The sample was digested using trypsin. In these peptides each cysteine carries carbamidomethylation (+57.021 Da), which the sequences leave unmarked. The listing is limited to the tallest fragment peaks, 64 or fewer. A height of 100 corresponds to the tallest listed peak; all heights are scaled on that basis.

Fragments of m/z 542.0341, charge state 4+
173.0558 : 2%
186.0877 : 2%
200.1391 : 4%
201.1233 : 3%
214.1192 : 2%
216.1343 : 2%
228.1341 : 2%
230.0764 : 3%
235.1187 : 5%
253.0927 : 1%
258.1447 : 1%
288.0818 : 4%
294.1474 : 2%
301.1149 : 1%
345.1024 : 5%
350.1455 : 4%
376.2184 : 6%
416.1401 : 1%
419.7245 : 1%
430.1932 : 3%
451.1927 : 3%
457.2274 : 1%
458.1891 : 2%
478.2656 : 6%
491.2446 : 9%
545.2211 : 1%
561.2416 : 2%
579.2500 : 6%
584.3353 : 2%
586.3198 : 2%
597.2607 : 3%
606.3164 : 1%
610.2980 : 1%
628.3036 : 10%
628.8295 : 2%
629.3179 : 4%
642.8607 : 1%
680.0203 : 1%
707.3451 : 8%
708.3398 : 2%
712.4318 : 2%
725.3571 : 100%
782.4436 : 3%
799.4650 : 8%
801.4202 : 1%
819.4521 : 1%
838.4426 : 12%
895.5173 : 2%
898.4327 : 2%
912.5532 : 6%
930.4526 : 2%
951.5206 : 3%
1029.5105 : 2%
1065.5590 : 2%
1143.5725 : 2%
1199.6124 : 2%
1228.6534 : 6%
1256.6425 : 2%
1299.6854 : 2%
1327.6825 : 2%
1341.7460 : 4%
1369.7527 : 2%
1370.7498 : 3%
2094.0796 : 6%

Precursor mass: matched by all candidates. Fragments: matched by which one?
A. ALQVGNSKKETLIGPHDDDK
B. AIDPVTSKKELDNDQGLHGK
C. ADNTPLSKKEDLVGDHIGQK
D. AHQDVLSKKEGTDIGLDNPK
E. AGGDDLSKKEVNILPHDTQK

E. Matched b and y ion counts: 1 for A, 1 for B, 4 for C, 3 for D and 13 for E.

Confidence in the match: high, 99%
Peak assignments: int. GD 173.0558 | b3+ 186.0877 | int. NI-CO 200.1391 | int. LS 201.1233 | int. VN 214.1192 | int. SK 216.1343 | int. NI 228.1341 | int. GGD 230.0764 | int. PH 235.1187 | int. HD 253.0927 | y2-NH3+ 258.1447 | int. GDD 288.0818 | b4+ 301.1149 | int. GGDD 345.1024 | int. PHD 350.1455 | y3+ 376.2184 | b5+ 416.1401 | y7++ 419.7245 | int. PHDT 451.1927 | y4+ 491.2446 | int. PHDTQ 579.2500 | y5-H2O+ 610.2980 | y5+ 628.3036 | y6-H2O+ 707.3451 | y6+ 725.3571 | y7+ 838.4426 | y8+ 951.5206 | y9+ 1065.5590 | a13+ 1299.6854 | b13+ 1327.6825 | y19+ 2094.0796